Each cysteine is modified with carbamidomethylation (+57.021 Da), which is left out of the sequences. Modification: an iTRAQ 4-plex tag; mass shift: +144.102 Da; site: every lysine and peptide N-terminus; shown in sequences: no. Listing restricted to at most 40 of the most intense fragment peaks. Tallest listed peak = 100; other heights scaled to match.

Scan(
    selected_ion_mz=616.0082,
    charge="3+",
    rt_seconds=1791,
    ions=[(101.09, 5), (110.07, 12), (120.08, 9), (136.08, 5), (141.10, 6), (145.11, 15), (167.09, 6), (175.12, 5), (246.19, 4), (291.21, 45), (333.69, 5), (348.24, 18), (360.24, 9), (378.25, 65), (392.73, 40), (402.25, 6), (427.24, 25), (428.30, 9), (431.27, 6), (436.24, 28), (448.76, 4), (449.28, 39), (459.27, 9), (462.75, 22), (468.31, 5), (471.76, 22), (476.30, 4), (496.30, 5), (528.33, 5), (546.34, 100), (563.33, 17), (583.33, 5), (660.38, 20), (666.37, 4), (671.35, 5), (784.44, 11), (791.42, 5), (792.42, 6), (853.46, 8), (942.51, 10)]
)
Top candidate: RPISADSAIMNPASK (secure)
Error: +0.3 ppm; Share of listed intensity explained: 75%; Bonds covered: 9 of 14; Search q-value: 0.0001; Source protein: Clathrin heavy chain 1 (CLTC, Q00610); Neutral mass: 1845.003 Da
Annotation:
y4+ 546.34
y2+ 378.25
y1+ 291.21
b6++ 392.73
y3+ 449.28
b7++ 436.24
b7-H2O++ 427.24
b8++ 471.76
b8-H2O++ 462.75
y5+ 660.38
tag ion 145.11
b6+ 784.44
b8+ 942.51
y2-H2O+ 360.24
b7-H2O+ 853.46
y3-H2O+ 431.27
y6+ 791.42
y4-H2O+ 528.33

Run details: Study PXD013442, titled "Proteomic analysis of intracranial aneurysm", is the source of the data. The sample under study is from Homo sapiens. Experimental condition: material: brain vessel tissue; groups in itraq mix: control and three intracranial aneurysm subgroups (pooled). The peptides result from digestion with trypsin. The mass spectrometer used was LTQ Orbitrap, with HCD as the fragmentation method.